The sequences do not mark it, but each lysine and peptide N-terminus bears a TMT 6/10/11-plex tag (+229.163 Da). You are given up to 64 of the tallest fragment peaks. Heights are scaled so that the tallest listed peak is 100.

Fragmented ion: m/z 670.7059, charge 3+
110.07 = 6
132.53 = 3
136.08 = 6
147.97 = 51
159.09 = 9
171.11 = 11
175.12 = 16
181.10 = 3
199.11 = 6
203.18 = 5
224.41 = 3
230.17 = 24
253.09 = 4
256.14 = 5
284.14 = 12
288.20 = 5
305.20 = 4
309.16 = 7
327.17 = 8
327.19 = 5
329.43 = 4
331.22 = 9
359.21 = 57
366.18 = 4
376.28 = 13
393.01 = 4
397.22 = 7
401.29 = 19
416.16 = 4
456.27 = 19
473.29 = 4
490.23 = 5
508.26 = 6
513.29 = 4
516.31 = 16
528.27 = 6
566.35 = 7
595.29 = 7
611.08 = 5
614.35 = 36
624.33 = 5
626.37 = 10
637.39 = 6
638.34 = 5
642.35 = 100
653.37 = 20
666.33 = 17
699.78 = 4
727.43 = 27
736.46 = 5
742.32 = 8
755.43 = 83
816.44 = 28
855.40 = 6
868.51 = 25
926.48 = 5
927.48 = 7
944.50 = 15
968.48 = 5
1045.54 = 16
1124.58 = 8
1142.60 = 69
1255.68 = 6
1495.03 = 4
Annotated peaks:
  110.07 immonium H
  136.08 immonium Y
  159.09 immonium W
  171.11 internal PT-CO
  175.12 y1
  181.10 internal PT-H2O
  199.11 internal PT
  230.17 intact tag
  253.09 internal HD
  256.14 internal PW-CO
  284.14 internal PW
  288.20 y2
  309.16 internal PTQ-H2O
  327.17 internal PTQ
  327.19 y5++
  331.22 a1
  359.21 b1
  366.18 internal HDI
  397.22 internal PWL
  401.29 y3
  416.16 internal YHD
  456.27 b2
  490.23 internal PTQY
  516.31 y4
  614.35 a3
  624.33 b3-H2O
  642.35 b3
  653.37 y5
  727.43 a4
  742.32 internal PTQYHD
  755.43 b4
  816.44 y6
  868.51 b5
  926.48 y7-H2O
  927.48 y7-NH3
  944.50 y7
  1045.54 y8
  1124.58 y9-H2O
  1142.60 y9
  1255.68 y10
Call: EPWLLPTQYHDIIR
Match probability: 0.99
Alternatives: none
Modifications: only the fixed ones
Error: +1.1 ppm
Cleavages seen: 13 of 13
Stretches of unproven order: none

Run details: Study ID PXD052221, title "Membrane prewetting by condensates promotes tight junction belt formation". Biological source: Canis lupus familiaris. Sample conditions: strain: MDCK-II. Proteolysis was carried out with trypsin. The instrument used was Orbitrap Fusion Lumos.